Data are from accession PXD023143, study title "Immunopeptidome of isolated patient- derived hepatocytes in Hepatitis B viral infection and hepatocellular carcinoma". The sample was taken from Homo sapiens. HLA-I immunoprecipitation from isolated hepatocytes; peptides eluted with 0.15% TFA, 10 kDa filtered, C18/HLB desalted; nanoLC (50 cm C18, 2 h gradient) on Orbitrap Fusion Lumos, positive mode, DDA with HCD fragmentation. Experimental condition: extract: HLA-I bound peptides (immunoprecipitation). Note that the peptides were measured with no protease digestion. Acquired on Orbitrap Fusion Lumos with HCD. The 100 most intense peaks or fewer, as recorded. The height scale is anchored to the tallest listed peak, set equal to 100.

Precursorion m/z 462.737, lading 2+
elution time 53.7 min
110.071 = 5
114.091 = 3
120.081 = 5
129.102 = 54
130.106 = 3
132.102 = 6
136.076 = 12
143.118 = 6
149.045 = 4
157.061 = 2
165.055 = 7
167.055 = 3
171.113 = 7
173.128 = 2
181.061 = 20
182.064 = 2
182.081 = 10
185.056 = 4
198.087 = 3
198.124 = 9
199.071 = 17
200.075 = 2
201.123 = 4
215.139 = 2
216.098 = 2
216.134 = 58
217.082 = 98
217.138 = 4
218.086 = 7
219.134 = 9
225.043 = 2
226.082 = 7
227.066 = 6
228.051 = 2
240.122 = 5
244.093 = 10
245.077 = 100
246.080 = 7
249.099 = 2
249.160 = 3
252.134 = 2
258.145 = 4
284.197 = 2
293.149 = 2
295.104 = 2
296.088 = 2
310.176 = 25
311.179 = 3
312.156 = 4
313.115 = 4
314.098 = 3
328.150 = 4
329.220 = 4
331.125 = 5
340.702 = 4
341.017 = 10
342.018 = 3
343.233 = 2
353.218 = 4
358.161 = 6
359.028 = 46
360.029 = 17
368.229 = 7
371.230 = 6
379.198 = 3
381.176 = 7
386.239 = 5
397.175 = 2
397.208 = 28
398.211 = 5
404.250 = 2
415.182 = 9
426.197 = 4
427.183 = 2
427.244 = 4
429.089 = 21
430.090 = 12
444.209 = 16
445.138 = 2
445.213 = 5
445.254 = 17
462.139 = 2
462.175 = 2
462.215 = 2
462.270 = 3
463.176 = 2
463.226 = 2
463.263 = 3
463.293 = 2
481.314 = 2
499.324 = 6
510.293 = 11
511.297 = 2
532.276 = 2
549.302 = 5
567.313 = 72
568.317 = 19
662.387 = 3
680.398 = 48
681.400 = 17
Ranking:
1) DELGLSKY (99%)
Bond coverage: 6 of 7
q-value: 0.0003
Source protein: Carbamoyl-phosphate synthase [ammonia], mitochondrial (CPS1, P31327)
Residues: 113-120
Measured neutral mass: 923.459 Da
Order not fixed by the main ion series: D1-E2
What each peak is: 182.081 y1 +Y; 310.176 y2 +K; 397.208 y3 +S; 510.293 y4 +L; 567.313 y5 +G; 680.398 y6 +L; 340.702 y6++; 245.077 b2 +DE; 358.161 b3 +L; 415.182 b4 +G; 293.149 y2-NH3; 379.198 y3-H2O; 549.302 y5-H2O; 662.387 y6-H2O; 227.066 b2-H2O; 397.175 b4-H2O; 217.082 a2; 143.118 int(LG-CO); 171.113 int(LG); 173.128 int(LS-CO); 198.124 int(SK-H2O); 201.123 int(LS); 216.134 int(SK); 258.145 int(GLS); 284.197 int(LGL); 329.220 int(LSK); 371.230 int(LGLS); 386.239 int(GLSK); 136.076 immonium Y; 217.138 int(SK) isotope; 218.086 a2 isotope; 246.080 b2 isotope; 311.179 y2 isotope; 398.211 y3 isotope; 511.297 y4 isotope; 568.317 y5 isotope; 681.400 y6 isotope